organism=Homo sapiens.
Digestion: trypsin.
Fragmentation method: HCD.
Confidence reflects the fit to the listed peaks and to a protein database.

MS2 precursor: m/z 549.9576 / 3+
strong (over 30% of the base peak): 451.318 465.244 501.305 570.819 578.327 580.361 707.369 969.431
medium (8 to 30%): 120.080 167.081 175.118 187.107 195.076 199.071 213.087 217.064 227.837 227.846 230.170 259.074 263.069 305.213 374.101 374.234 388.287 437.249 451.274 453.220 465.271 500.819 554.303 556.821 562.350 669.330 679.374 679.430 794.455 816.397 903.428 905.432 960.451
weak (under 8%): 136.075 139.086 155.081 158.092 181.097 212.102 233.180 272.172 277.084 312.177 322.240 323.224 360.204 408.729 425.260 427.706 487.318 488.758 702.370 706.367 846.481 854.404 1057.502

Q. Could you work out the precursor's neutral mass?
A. 1646.851 Da, which is the difference m/z − 1.00728 multiplied by 3.

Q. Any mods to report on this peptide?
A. Yes, a TMTpro tag on the N-terminus, carbamidomethylation on C1, oxidation on M4 and a TMTpro tag on K8.

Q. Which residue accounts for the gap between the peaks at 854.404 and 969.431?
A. Measured gap 115.027 versus residue mass 115.027: a match to aspartate (D).

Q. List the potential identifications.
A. (+304.21)-C(+57.02)LEM(+15.99)DVEK(+304.21), 0.99

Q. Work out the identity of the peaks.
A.
259.074	EM(+15.99)-H2O internal
263.069	M(+15.99)D internal
277.084	EM(+15.99) internal
305.213	whole tag
437.249	a1
451.318	y1
465.244	b1
562.350	y2-H2O
578.327	b2
580.361	y2
679.374	a3
679.430	y3
707.369	b3
794.455	y4
854.404	b4
905.432	b5-CH4SO
969.431	b5